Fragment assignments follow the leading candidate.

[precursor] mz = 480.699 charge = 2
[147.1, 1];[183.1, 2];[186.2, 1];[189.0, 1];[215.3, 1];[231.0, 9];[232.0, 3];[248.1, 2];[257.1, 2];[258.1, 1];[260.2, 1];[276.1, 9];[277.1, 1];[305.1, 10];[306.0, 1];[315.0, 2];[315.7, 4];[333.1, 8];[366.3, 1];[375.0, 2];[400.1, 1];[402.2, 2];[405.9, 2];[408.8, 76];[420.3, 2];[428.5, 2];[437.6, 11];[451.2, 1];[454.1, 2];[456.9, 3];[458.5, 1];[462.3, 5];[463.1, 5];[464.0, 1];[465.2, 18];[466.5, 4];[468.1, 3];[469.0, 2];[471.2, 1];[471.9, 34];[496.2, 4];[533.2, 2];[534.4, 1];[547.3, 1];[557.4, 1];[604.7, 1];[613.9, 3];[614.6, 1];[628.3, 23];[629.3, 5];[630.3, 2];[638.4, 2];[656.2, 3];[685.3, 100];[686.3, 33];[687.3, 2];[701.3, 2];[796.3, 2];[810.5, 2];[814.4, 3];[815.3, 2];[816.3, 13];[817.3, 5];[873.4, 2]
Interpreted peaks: {"305.1": "y3 +GTK", "465.2": "y4 +C(+57.02)", "628.3": "y5 +Y", "685.3": "y6 +G", "816.3": "y7 +M", "408.8": "y7^2", "873.4": "y8 +G", "437.6": "y8^2", "276.1": "b3 +SGM", "333.1": "b4 +G", "496.2": "b5 +Y", "656.2": "b6 +C(+57.02)", "814.4": "b8 +GT", "468.1": "a5", "471.9": "precursor-H2O^2", "629.3": "y5 isotope", "686.3": "y6 isotope", "817.3": "y7 isotope"}
Top candidate: SGMGYC(+57.02)GTK, 99%
Theoretical neutral mass: 959.3841 Da; Share of listed intensity explained: 79%; Backbone bonds with an ion: 7 of 8; Neutral mass: 959.383 Da

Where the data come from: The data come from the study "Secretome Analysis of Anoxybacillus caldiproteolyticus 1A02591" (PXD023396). The specimen is from Thermaerobacillus caldiproteolyticus. Recorded for this sample: strain: 1A02591; material: culture supernatant (secretome); medium: casein medium (0.3% casein, 0.2% yeast extract, artificial seawater, pH 7.5); time: 12 h growth at 55°C; extract: TCA/acetone precipitated proteins, trypsin digest; genome: JAEILW000000000. The sample was digested using trypsin. The instrument was LTQ Orbitrap Elite, and the fragmentation method was CID. Fragment m/z values are accurate only to about 0.5.